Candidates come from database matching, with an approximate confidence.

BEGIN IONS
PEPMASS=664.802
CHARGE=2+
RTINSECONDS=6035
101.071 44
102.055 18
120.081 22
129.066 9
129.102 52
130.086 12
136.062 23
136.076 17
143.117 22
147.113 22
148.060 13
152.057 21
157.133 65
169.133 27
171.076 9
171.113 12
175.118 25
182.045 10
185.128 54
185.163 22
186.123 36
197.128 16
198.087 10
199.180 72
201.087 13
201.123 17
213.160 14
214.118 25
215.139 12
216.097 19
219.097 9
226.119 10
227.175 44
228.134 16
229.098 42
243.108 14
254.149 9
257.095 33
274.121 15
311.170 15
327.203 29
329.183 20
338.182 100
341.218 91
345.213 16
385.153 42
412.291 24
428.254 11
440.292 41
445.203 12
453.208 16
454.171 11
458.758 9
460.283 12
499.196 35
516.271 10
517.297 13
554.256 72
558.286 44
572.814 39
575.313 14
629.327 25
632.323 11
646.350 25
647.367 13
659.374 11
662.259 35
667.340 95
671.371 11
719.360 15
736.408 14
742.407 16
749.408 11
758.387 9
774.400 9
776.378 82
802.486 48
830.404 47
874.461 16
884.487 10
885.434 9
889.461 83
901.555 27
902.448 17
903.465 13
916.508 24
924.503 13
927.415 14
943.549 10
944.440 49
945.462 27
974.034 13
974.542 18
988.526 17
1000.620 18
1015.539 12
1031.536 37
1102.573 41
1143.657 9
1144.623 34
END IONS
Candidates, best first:
#1 C(pyrocam)LQNYITDYR: leaning
Observed mass: 1327.589 Da
Peak annotations: imm(Q) 101.071, imm(Y) 136.076, y1 175.118, a2 229.098, b2 257.095, y2 338.182, b3 385.153, y3 453.208, b4 499.196, y4 554.256, b5 662.259, y5 667.340, y6 830.404, y7-17 927.415, y7 944.440

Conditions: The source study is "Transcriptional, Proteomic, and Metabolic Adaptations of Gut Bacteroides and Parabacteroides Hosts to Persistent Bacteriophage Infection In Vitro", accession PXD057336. Proteins were digested with trypsin. Acquisition details: instrument Orbitrap Exploris 480, fragmentation HCD.